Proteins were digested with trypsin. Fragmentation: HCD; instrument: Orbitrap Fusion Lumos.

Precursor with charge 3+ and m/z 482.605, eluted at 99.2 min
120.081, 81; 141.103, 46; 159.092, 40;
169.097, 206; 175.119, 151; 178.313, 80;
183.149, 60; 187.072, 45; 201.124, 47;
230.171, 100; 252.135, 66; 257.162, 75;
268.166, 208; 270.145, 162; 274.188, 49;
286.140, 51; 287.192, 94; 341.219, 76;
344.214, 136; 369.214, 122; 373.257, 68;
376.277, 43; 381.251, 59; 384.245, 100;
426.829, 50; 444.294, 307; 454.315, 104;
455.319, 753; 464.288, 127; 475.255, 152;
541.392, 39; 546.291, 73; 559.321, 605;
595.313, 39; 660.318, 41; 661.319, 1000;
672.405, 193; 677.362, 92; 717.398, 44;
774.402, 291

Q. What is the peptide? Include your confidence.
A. [+229.1629]-NMADLLDAVVR (confident)

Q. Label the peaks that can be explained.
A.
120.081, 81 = n/a; 141.103, 46 = n/a; 159.092, 40 = n/a;
169.097, 206 = n/a; 175.119, 151 = y1; 178.313, 80 = n/a;
183.149, 60 = n/a; 187.072, 45 = AD internal; 201.124, 47 = n/a;
230.171, 100 = whole tag; 252.135, 66 = n/a; 257.162, 75 = y2-NH3;
268.166, 208 = n/a; 270.145, 162 = n/a; 274.188, 49 = y2;
286.140, 51 = DAV internal; 287.192, 94 = n/a; 341.219, 76 = n/a;
344.214, 136 = b1; 369.214, 122 = n/a; 373.257, 68 = y3;
376.277, 43 = n/a; 381.251, 59 = n/a; 384.245, 100 = y7-H2O 2+;
426.829, 50 = n/a; 444.294, 307 = y4; 454.315, 104 = n/a;
455.319, 753 = n/a; 464.288, 127 = n/a; 475.255, 152 = b2;
541.392, 39 = n/a; 546.291, 73 = b3; 559.321, 605 = y5;
595.313, 39 = n/a; 660.318, 41 = n/a; 661.319, 1000 = b4;
672.405, 193 = y6; 677.362, 92 = n/a; 717.398, 44 = n/a;
774.402, 291 = b5

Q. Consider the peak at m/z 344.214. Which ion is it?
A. Peak m/z 344.214 -> b1: the first residue (N), charge 1+.

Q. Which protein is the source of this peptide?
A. Elongation factor family protein (EMB2785, F4IPW5), residues 243 to 253; the same sequence is also encoded elsewhere (other genes: 1).

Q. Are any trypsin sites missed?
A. No, none.